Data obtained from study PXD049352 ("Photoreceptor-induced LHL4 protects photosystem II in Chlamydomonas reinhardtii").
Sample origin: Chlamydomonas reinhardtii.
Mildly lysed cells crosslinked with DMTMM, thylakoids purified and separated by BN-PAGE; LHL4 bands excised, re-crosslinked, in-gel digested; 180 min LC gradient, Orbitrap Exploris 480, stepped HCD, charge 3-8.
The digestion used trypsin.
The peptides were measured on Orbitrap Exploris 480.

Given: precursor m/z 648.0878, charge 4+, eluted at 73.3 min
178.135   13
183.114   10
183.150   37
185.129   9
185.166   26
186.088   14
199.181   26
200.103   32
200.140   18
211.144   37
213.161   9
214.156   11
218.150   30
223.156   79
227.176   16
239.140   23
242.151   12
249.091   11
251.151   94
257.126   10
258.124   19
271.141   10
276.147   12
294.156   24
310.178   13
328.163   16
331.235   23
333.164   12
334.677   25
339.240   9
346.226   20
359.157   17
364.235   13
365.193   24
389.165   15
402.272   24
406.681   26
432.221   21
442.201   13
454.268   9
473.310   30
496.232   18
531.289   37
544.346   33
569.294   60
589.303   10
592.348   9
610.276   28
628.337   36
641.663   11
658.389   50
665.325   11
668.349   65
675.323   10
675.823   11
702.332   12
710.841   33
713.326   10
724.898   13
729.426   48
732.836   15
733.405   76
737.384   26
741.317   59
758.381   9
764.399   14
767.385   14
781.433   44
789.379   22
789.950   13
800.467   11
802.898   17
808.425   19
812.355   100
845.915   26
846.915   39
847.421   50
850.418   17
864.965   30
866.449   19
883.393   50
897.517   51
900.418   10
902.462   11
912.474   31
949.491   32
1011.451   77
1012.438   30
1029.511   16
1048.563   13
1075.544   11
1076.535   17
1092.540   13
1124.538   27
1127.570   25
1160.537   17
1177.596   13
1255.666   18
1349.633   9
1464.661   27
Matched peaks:
218.150: y2 +AK
331.235: y3 +L
402.272: y4 +A
473.310: y5 +A
544.346: y6 +A
658.389: y7 +N
729.426: y8 +A
800.467: y9 +A
897.517: y10 +P
1127.570: y12 +DD
1255.666: y13 +K
628.337: y13 2+
733.405: y15 2+ +PI
789.950: y16 2+ +I
294.156: b3 +GVH
365.193: b4 +A
496.232: b5 +M
610.276: b7 +GG
741.317: b8 +M
812.355: b9 +A
406.681: b9 2+
883.393: b10 +A
442.201: b10 2+
1011.451: b11 +Q
1124.538: b12 +I
846.915: b17 2+
200.140: y2-H2O
724.898: y15-NH3 2+
781.433: y16-NH3 2+
276.147: b3-H2O
1177.596: b25-H2O 2+
713.326: a8
183.150: IP-CO internal
185.129: AL internal
186.088: AN internal
200.103: AQ internal
211.144: IP internal
214.156: QI-CO internal
242.151: QI internal
257.126: AAN internal
271.141: AAQ internal
328.163: AANA internal
339.240: PIK internal
359.157: KDD internal
454.268: PIKD internal
569.294: PIKDD internal
847.421: b17 2+ iso1
Peptide: GVHAMGGMAAQIPIKDDPAANAAALAK
Certainty: 99%
Elemental formula: C111H185N33O34S2 | Intensity explained: 56% | Backbone bonds with an ion: 20 of 26 | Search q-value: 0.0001 | From protein: Malate synthase (MS1, Q6X898) | Order taken from the database: G1-H3, P13-I14, A26-K27
Likely interfering peptide: HLILDGDTYMLHVQER (3+, m/z 647.33): b2 251.151, b3 364.235, y3 432.221, y4 531.289, b5 592.348, y5 668.349, b7 764.399, y7 912.474, y8 1075.544